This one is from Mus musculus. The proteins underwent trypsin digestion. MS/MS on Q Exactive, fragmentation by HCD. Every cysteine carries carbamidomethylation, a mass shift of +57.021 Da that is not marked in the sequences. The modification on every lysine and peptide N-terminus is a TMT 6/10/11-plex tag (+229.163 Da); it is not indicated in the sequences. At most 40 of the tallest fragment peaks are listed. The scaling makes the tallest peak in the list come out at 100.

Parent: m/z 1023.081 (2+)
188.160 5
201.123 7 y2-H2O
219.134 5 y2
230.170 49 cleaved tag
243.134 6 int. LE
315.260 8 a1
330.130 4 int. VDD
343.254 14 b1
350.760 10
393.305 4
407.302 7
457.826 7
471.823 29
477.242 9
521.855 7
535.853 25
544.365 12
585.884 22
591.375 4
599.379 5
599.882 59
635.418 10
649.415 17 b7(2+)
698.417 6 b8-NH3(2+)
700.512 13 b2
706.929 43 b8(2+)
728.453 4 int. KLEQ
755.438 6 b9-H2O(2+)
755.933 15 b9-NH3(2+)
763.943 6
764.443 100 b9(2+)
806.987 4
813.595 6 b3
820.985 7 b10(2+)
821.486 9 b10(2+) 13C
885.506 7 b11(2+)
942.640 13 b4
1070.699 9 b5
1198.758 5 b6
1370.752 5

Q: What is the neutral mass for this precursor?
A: The value is 2044.147 Da, the product of (m/z − 1.00728) and 2.

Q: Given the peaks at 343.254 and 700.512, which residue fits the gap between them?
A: The spacing of 357.258 matches lysine (K) with a TMT 6/10/11-plex tag, whose residue mass is 357.258.

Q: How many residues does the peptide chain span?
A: It has 14 residues.

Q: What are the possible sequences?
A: IKLEQQVDDLEGSL (confidence 99%)

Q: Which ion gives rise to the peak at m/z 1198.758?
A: The ion observed at m/z 1198.758 is b6. It represents the first 6 residues (IKLEQQ), charge 1+.

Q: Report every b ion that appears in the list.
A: b1, b2, b3, b4, b5, b6, b7, b8, b9, b10 and b11.